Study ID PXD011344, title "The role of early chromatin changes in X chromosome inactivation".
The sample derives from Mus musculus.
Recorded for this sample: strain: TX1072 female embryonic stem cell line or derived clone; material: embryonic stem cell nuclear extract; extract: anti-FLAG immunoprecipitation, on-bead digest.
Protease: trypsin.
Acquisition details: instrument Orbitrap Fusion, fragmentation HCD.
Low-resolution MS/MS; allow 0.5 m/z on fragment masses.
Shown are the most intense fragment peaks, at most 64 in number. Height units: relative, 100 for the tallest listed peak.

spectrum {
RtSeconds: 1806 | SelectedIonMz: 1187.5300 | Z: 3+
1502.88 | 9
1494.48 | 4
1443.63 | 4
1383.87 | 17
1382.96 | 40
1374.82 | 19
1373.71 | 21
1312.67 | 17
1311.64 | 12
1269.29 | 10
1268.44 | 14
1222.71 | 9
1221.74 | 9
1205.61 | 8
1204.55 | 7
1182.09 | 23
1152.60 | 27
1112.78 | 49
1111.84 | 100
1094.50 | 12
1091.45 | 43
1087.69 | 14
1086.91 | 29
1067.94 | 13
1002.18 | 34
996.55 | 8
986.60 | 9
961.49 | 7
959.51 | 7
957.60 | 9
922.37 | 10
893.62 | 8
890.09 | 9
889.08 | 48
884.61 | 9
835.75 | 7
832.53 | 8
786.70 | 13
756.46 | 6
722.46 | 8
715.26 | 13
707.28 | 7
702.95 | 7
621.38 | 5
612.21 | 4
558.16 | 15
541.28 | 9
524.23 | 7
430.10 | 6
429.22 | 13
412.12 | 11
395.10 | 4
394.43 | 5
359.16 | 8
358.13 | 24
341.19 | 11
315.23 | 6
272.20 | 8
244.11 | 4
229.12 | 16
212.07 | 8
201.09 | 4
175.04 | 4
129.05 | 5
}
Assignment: NNEAEPSGNLYSGAADGGADVKPQSGDTENQQSPR
Estimated probability: 0.90
Formula: C143H222N46O61
Monoisotopic mass: 3559.5684 Da
Explained intensity: 36%
Bond coverage: 14 of 34
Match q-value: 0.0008
Observed mass: 3559.568 Da
Order not fixed by the main ion series: P6-L10, Y11-A14, A15-G17, G18-A19, D20-V21, P23-D27, T28-Q31, Q32-S33
Fragment annotation: y1 175.04, y2 272.20, y4++ 244.11, y8 959.51, y13 1443.63, y13++ 722.46, y14++ 786.70, y16++ 893.62, y18++ 957.60, y25++ 1268.44, y30+++ 1002.18, y33+++ 1111.84, b2 229.12, b3 358.13, b4 429.22, b5 558.16, b14++ 702.95, b2-NH3 212.07, b4-NH3 412.12, b5-NH3 541.28, a2 201.09, y3-H2O or b3-NH3 341.19